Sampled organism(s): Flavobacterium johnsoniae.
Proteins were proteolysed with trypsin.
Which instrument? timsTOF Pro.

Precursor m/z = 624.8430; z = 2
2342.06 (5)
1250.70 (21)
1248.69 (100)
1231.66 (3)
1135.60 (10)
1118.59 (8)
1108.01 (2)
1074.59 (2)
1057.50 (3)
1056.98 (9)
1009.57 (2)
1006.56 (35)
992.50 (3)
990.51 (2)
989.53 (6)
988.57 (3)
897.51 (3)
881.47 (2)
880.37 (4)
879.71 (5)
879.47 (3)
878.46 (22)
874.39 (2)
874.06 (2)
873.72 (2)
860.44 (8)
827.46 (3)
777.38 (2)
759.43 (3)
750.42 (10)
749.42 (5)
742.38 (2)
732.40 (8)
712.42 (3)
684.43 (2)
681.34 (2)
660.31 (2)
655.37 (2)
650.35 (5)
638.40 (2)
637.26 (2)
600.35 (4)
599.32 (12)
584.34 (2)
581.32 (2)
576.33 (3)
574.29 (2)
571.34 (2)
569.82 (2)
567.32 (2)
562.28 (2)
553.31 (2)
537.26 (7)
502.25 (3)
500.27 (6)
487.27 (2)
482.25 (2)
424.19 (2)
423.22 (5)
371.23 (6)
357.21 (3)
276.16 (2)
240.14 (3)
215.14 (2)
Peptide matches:
1. LEKEVINFEK, near certain, 99%
Modifications: none
Chemical formula: C57H93N13O18
Calculated monoisotopic mass: 1247.6762 Da
Precursor error: -3.8 ppm
Matched intensity: 63%
Backbone bonds with an ion: 8 of 9
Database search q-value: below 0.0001
Precursor neutral mass: 1247.671 Da
Residues the ladder does not order: E9-K10
Peak labels: 276.16 [y2+]; 423.22 [y3+]; 537.26 [y4+]; 650.35 [y5+]; 749.42 [y6+]; 878.46 [y7+]; 1006.56 [y8+]; 1135.60 [y9+]; 371.23 [b3+]; 500.27 [b4+]; 712.42 [b6+]; 487.27 [b8++]; 732.40 [y6-NH3+]; 860.44 [y7-H2O+]; 989.53 [y8-NH3+]; 1118.59 [y9-NH3+]; 482.25 [b4-H2O+]; 581.32 [b5-H2O+]; 215.14 [a2+]; 1248.69 [precursor+]; 357.21 [internal KEV]